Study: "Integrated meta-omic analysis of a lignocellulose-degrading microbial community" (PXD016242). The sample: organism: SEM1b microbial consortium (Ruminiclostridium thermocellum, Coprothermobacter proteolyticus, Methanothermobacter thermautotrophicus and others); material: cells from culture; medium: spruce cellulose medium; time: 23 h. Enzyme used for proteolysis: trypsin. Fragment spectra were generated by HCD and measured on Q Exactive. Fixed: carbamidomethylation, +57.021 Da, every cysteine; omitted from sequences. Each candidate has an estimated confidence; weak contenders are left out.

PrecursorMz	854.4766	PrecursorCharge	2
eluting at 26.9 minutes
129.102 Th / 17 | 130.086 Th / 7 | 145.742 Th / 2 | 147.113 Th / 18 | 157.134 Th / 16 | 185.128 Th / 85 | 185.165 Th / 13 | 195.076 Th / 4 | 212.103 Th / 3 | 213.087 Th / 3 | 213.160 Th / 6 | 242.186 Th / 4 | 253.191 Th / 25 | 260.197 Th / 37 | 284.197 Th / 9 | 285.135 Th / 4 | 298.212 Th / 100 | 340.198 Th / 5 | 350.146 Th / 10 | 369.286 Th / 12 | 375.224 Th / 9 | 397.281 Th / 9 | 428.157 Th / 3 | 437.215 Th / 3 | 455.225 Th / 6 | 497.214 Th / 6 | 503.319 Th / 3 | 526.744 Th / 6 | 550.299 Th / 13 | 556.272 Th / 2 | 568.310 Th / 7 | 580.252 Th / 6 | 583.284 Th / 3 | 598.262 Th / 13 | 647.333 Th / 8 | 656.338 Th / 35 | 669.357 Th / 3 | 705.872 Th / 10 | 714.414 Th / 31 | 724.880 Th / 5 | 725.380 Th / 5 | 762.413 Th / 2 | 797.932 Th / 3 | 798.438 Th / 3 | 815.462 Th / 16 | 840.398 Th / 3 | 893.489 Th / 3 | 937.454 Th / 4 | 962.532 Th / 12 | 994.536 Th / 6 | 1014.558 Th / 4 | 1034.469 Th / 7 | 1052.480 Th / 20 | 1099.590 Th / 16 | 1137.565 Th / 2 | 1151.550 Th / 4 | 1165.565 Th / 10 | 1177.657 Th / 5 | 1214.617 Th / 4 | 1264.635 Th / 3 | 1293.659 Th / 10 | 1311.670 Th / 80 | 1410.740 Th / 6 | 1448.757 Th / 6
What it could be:
1. IAIVPDHFTPNKDIK: favoured, 80%
2. IALVPDHFTPNKDIK: outside chance, 20%
Measured neutral mass: 1706.939 Da
Ions assigned (first sequence):
129.102 Th / 17 = y1-H2O+ | 130.086 Th / 7 = y1-NH3+ | 145.742 Th / 2 = unassigned | 147.113 Th / 18 = y1+ | 157.134 Th / 16 = a2+ | 185.128 Th / 85 = b2+ | 185.165 Th / 13 = IV-CO internal | 195.076 Th / 4 = unassigned | 212.103 Th / 3 = PN internal | 213.087 Th / 3 = PD internal | 213.160 Th / 6 = IV internal | 242.186 Th / 4 = y2-H2O+ | 253.191 Th / 25 = unassigned | 260.197 Th / 37 = y2+ | 284.197 Th / 9 = AIV internal | 285.135 Th / 4 = HF internal | 298.212 Th / 100 = b3+ | 340.198 Th / 5 = PNK internal | 350.146 Th / 10 = PDH internal | 369.286 Th / 12 = a4+ | 375.224 Th / 9 = y3+ | 397.281 Th / 9 = b4+ | 428.157 Th / 3 = unassigned | 437.215 Th / 3 = unassigned | 455.225 Th / 6 = PNKD internal | 497.214 Th / 6 = PDHF internal | 503.319 Th / 3 = y4+ | 526.744 Th / 6 = unassigned | 550.299 Th / 13 = y9++ | 556.272 Th / 2 = unassigned | 568.310 Th / 7 = PNKDI internal | 580.252 Th / 6 = unassigned | 583.284 Th / 3 = unassigned | 598.262 Th / 13 = PDHFT internal | 647.333 Th / 8 = y11-H2O++ | 656.338 Th / 35 = y11++ | 669.357 Th / 3 = unassigned | 705.872 Th / 10 = y12++ | 714.414 Th / 31 = y6+ | 724.880 Th / 5 = b13++ | 725.380 Th / 5 = b13++ isotope | 762.413 Th / 2 = y13++ | 797.932 Th / 3 = y14++ | 798.438 Th / 3 = y7-NH3+ | 815.462 Th / 16 = y7+ | 840.398 Th / 3 = unassigned | 893.489 Th / 3 = b8+ | 937.454 Th / 4 = unassigned | 962.532 Th / 12 = y8+ | 994.536 Th / 6 = b9+ | 1014.558 Th / 4 = unassigned | 1034.469 Th / 7 = unassigned | 1052.480 Th / 20 = unassigned | 1099.590 Th / 16 = y9+ | 1137.565 Th / 2 = unassigned | 1151.550 Th / 4 = unassigned | 1165.565 Th / 10 = unassigned | 1177.657 Th / 5 = unassigned | 1214.617 Th / 4 = y10+ | 1264.635 Th / 3 = unassigned | 1293.659 Th / 10 = y11-H2O+ | 1311.670 Th / 80 = y11+ | 1410.740 Th / 6 = y12+ | 1448.757 Th / 6 = b13+